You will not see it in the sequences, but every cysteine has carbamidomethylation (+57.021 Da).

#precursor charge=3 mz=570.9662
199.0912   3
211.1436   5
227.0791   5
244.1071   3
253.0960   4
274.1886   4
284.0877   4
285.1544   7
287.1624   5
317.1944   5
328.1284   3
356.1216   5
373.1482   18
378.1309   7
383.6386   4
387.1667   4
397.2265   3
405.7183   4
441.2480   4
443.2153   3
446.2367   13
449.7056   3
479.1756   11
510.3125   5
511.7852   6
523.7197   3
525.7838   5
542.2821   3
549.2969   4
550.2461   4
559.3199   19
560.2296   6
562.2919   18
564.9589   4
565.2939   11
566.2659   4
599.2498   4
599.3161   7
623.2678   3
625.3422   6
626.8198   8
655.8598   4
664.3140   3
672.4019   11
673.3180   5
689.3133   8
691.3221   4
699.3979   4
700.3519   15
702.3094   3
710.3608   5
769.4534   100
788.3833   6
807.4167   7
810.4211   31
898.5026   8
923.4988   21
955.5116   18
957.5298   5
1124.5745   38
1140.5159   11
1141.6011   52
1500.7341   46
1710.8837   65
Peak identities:
  211.1436 b2
  274.1886 y2
  378.1309 internal-FDD
  405.7183 y7^2
  441.2480 b4-H2O
  443.2153 internal-DDVL
  479.1756 internal-TFDD
  510.3125 y4
  511.7852 y9^2
  564.9589 precursor-H2O^3
  565.2939 precursor-NH3^3
  625.3422 y5
  626.8198 y11^2
  689.3133 b6
  700.3519 y12^2
  710.3608 b13-H2O^2
  788.3833 b7
  807.4167 y14^2
  810.4211 y7
  923.4988 y8
  1500.7341 y13
  1710.8837 precursor
First choice: PLTFDDVLGQDHVVR (firm)
Calculated monoisotopic mass: 1709.8737 Da | Error: +1.8 ppm | Matched intensity: 39% | Protein: DNA polymerase III subunit gamma/tau (dnaX, B2URG8) | Taxon: Akkermansia muciniphila | Observed mass: 1709.877 Da | Order not shown by the fragments: G9-Q10, H12-V13, V14-R15

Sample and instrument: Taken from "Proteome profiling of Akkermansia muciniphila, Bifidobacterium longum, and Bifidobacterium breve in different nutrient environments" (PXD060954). Material from Akkermansia muciniphila ATCC BAA-835 was analysed. Sample details: strain: ATCC BAA-835; treatment: monoculture; medium: BHI base medium; material: cell pellet; time: 24 h. Proteolysis was carried out with trypsin. The mass spectrometer used for acquisition was timsTOF Pro.